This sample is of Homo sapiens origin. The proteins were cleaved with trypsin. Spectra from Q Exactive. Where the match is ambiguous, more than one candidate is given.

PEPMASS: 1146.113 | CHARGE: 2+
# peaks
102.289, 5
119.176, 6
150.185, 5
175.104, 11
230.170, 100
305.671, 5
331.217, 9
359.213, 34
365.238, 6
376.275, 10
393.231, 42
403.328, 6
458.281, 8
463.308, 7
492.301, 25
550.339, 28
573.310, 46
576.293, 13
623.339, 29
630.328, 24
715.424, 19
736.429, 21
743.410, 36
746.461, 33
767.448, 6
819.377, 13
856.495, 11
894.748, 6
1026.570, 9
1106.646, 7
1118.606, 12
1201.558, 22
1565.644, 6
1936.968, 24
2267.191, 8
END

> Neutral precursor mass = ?
2290.211 Da, which is the difference m/z − 1.00728 multiplied by 2.

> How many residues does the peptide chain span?
18 residues in total.

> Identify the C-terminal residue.
Lysine, written K.

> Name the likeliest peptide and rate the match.
[+229.1629]-EVDGLLTSEPMGSPVSSK[+229.1629]
Probability: 99%
Not ruled out: n/a

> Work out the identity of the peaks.
230.17: whole tag
331.22: a1
359.21: b1
376.28: y1
458.28: b2
463.31: y2
550.34: y3
573.31: b3
630.33: b4
743.41: b5
746.46: y5
856.50: b6
1026.57: b8-H2O
1118.61: y9

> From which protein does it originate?
Ataxin-2-like protein (ATXN2L, Q8WWM7), residues 582 to 599.